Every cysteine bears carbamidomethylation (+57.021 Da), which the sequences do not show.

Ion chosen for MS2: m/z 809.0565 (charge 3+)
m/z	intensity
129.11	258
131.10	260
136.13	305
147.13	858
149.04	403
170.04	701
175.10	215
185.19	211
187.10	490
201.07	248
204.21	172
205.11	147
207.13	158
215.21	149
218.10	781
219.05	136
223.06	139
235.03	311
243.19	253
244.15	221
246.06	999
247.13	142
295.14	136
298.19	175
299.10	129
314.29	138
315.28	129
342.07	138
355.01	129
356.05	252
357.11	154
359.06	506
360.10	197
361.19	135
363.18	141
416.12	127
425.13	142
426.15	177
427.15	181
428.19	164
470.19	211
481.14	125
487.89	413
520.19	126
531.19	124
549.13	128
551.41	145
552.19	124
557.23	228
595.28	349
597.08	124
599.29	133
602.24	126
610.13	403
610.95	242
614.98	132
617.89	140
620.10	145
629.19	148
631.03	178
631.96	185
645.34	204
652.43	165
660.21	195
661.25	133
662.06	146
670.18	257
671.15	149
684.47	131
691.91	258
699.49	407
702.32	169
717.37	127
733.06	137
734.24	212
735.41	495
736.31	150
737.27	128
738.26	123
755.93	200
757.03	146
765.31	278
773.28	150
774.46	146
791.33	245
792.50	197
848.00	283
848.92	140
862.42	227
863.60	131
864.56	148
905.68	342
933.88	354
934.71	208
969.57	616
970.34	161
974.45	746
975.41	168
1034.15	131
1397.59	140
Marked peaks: 175.10 is y1 +R, 620.10 is y5, 974.45 is y8 +PEK, 617.89 is y10++ +ME, 1397.59 is y11 +Y, 699.49 is y11++, 755.93 is y12++ +I, 848.00 is y14++ +AL, 905.68 is y15++ +D, 933.88 is y16++ +G, 969.57 is y17++ +A, 1034.15 is y18++ +E, 246.06 is b2 +NM, 359.06 is b3 +I, 662.06 is b12++, 602.24 is y5-H2O, 342.07 is b3-NH3, 470.19 is b4-H2O, 218.10 is a2, 487.89 is y8++ or b4, 136.13 is imm(Y), 975.41 is y8 iso1
Ranked matches:
1. NMIEAGDALIYMEPEKQVMSR (secure, 99%)
Elemental formula: C103H169N27O34S3
Intensity explained: 32%
Backbone bonds with an ion: 13 of 20
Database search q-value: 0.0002
Protein's organism: Mus musculus
Neutral mass: 2424.148 Da
Stretches of unproven order: N1-M2, A8-L9, P14-K16, Q17-S20

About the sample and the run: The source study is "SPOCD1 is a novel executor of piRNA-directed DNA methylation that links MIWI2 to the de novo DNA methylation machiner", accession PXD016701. Source organism: Mus musculus. Conditions of this sample: material: foetal testis; time: embryonic day 16.5; genotype: wild type; treatment: benzonase; extract: anti-HA immunoprecipitation. The protease used was trypsin. Acquisition: HCD on Orbitrap Fusion Lumos. Fragment m/z values are accurate only to about 0.5.